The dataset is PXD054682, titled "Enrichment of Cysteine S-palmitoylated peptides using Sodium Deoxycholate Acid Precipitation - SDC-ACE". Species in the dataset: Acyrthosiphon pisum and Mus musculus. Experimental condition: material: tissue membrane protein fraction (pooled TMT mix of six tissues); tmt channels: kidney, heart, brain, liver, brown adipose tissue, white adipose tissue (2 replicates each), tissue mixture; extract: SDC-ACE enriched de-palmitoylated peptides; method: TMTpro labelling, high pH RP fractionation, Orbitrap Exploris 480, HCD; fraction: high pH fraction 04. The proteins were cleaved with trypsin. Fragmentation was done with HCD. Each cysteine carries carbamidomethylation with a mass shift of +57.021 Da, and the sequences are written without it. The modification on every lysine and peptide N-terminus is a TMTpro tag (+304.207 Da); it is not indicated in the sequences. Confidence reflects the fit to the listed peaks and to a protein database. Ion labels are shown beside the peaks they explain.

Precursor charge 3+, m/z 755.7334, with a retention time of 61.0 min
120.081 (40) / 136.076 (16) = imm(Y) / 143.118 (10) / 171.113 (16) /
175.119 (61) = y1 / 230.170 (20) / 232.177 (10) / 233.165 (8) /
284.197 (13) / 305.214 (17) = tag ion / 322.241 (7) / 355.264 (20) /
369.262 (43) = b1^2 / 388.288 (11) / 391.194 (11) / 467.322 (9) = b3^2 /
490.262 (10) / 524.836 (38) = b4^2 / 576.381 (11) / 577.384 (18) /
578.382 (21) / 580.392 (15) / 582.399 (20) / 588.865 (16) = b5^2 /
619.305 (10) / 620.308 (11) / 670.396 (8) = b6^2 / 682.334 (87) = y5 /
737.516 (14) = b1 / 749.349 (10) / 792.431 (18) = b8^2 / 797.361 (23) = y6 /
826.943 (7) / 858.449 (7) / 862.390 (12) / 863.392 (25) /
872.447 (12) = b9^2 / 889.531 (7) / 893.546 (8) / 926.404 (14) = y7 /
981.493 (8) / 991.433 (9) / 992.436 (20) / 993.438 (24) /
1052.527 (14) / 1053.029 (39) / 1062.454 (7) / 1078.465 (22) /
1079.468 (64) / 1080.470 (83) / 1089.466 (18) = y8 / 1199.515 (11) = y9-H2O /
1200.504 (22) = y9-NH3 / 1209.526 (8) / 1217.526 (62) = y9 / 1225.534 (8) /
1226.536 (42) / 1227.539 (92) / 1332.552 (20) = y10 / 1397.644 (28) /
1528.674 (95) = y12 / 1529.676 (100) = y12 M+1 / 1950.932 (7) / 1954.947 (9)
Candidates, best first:
1) KPVDQYEDCYLAR 0.99
PTMs: only the fixed ones
Elemental formula: C88[13C]14H159N21[15N]4O30S
Monoisotopic mass: 2264.1756 Da
Precursor mass error: +1.2 ppm
Bond coverage: 9 of 12
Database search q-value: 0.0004
Organism: Mus musculus
Precursor neutral mass: 2264.178 Da
Residues the ladder does not order: P2-V3, Y10-A12